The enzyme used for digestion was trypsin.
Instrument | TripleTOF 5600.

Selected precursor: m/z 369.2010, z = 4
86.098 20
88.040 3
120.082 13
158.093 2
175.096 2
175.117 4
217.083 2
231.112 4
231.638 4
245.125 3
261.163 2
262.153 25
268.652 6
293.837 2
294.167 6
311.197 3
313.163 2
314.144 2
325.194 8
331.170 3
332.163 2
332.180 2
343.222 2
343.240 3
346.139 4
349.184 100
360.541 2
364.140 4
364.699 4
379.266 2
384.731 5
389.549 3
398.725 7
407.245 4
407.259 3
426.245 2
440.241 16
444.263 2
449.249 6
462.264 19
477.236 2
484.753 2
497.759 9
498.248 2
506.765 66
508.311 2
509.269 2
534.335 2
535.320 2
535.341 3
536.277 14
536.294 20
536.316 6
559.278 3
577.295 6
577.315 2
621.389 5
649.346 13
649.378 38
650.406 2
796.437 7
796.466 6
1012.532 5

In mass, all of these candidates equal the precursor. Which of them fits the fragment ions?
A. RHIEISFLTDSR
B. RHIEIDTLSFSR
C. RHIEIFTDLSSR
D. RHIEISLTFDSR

C: RHIEIFTDLSSR. Matched b and y ions stand at 8 for A, 8 for B, 18 for C and 8 for D.

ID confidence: 0.99
Annotation: 86.098: immonium L/I, 88.040: immonium D, 120.082: immonium F, 158.093: y1-NH3+, 175.096: y3++, 175.117: y1+, 217.083: internal TD, 231.638: y4++, 245.125: y2-NH3+, 262.153: y2+, 268.652: b4++, 294.167: b2+, 325.194: b5++, 331.170: y3-H2O+, 332.163: y3-NH3+, 349.184: y3+, 364.699: precursor-H2O++++, 398.725: b6++, 407.245: b3+, 440.241: b7-H2O++, 444.263: y4-H2O+, 449.249: b7++, 462.264: y4+, 477.236: internal IFTD, 497.759: b8-H2O++, 498.248: b8-NH3++, 506.765: b8++, 536.294: b4+, 559.278: y5-H2O+, 577.295: y5+, 649.378: b5+, 796.437: b6+, 1012.532: b8+